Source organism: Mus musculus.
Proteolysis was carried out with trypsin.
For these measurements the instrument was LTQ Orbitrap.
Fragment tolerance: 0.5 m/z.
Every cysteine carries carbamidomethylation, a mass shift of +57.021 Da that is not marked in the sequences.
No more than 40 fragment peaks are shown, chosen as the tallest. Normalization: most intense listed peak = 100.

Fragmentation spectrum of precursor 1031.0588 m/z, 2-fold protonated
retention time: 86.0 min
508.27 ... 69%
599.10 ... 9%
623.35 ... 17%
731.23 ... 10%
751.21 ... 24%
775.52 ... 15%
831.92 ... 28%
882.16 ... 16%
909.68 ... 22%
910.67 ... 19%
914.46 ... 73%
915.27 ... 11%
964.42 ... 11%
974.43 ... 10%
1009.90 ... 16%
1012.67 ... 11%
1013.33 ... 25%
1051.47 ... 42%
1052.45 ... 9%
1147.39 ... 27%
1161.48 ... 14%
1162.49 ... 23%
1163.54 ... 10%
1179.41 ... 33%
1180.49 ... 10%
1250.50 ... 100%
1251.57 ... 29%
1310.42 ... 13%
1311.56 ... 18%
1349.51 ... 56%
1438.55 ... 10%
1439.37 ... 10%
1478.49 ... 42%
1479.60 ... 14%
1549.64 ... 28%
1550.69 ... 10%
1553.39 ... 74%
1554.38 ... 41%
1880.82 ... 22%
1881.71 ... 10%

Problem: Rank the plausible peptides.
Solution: LEGVLAEVAQHYQDTLIR[Label:13C(6)] [0.99]

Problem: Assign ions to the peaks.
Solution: 508.27 y4, 623.35 y5, 751.21 y6, 775.52 y13(2+), 831.92 y14(2+), 882.16 b9, 909.68 y16(2+), 914.46 y7, 915.27 y7 isotope, 974.43 y17(2+), 1051.47 y8, 1052.45 y8 isotope, 1147.39 b11, 1161.48 y9-18, 1162.49 y9-17, 1163.54 y9-17 isotope, 1179.41 y9, 1180.49 y9 isotope, 1250.50 y10, 1251.57 y10 isotope, 1310.42 b12, 1349.51 y11, 1438.55 b13, 1439.37 b13 isotope, 1478.49 y12, 1479.60 y12 isotope, 1549.64 y13, 1550.69 y13 isotope, 1553.39 b14, 1554.38 b14 isotope, 1880.82 b17, 1881.71 b17 isotope